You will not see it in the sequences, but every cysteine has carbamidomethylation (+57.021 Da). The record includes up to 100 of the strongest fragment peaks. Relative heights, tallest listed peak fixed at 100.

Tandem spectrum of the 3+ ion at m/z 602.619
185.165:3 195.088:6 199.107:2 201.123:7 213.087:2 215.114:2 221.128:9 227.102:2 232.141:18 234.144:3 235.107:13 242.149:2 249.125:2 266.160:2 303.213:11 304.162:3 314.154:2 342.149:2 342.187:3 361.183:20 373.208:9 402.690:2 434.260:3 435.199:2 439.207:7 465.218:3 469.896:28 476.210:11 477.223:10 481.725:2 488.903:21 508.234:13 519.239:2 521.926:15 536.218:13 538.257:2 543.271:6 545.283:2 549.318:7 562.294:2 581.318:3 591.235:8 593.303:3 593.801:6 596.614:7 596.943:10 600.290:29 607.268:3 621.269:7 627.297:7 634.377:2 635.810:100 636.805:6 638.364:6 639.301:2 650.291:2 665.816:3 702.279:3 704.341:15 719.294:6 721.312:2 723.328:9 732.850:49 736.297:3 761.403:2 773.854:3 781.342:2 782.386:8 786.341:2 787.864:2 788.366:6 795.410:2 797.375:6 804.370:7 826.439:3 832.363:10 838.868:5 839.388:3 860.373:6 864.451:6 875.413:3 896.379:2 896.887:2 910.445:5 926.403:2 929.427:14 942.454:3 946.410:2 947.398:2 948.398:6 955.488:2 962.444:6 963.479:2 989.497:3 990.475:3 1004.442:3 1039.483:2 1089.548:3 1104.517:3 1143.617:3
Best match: [Gln->pyro-Glu]-QMVGHANRPLQDDEGR
Confidence in the match: very strong, 99%
Theoretical neutral mass: 1804.8275 Da
Matched intensity: 56%
Protein match: U5 small nuclear ribonucleoprotein 200 kDa helicase (SNRNP200, O75643)
Residues: 1686-1701
Measured neutral mass: 1804.835 Da
Order not shown by the fragments: Q1-M2, P9-L10, G15-R16
Fragment matches: 232.141 -> y2, 361.183 -> y3, 476.210 -> y4, 591.235 -> y5, 719.294 -> y6, 929.427 -> y8, 465.218 -> y8^2, 543.271 -> y9^2, 600.290 -> y10^2, 635.810 -> y11^2, 704.341 -> y12^2, 732.850 -> y13^2, 488.903 -> y13^3, 782.386 -> y14^2, 521.926 -> y14^3, 342.149 -> b3, 607.268 -> b6, 721.312 -> b7, 439.207 -> b8^2, 665.816 -> b12^2, 723.328 -> b13^2, 787.864 -> b14^2, 215.114 -> y2-17, 627.297 -> y11-17^2, 839.388 -> y15-17^2, 860.373 -> b8-17, 314.154 -> a3, 596.614 -> prec-18^3, 596.943 -> prec-17^3, 195.088 -> internal-GH, 242.149 -> internal-LQ, 342.187 -> internal-ANR

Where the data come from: Source organism: Homo sapiens. Sample conditions: run type: fraction series; material: cell lysate tryptic digest; method: 2D SCX-RP UHPLC-MS/MS, short gradients; fraction: SCX 50 mM salt step. Fragmentation = HCD.